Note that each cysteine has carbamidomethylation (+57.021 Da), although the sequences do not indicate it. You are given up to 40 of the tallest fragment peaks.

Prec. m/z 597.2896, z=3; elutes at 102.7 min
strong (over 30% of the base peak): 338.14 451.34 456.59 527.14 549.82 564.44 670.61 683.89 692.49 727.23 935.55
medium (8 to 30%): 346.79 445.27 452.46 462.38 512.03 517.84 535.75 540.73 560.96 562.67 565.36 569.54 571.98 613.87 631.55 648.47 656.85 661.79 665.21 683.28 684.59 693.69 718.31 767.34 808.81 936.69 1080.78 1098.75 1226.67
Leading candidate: QVYAWDDGYQIIYR - firm
Mods: none
Elemental formula: C84H116N20O24
Error: -0.1 ppm
Bonds covered: 9 of 13
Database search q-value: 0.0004
Protein match: Olfactomedin-like protein 3 (OLFML3, Q25C36)
Residues: 370-383
Precursor neutral mass: 1788.847 Da
Residues the ladder does not order: Q1-A4
Peak annotations: 338.14 (y2) | 346.79 (y5^2) | 445.27 (b4-NH3) | 451.34 (y3) | 452.46 (y3 13C) | 456.59 (y7^2) | 462.38 (b4) | 540.73 (b9-H2O^2) | 549.82 (b9^2) | 564.44 (y4) | 565.36 (y4 13C) | 571.98 (y9^2) | 613.87 (b10^2) | 648.47 (b5) | 665.21 (y10^2) | 670.61 (b11^2) | 692.49 (y5) | 727.23 (b12^2) | 808.81 (b13^2) | 935.55 (b8) | 936.69 (b8 13C) | 1226.67 (b10)

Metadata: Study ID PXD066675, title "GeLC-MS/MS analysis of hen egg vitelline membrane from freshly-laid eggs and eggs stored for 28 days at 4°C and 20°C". Sample origin: Gallus gallus. Conditions of this sample: strain: Lohmann Tradition laying hens; material: egg vitelline membrane; time: 0 days (freshly laid); treatment: none (freshly laid). Digestion of the proteins employed trypsin. Instrument used: LTQ Orbitrap Velos. Fragment tolerance: 0.5 m/z.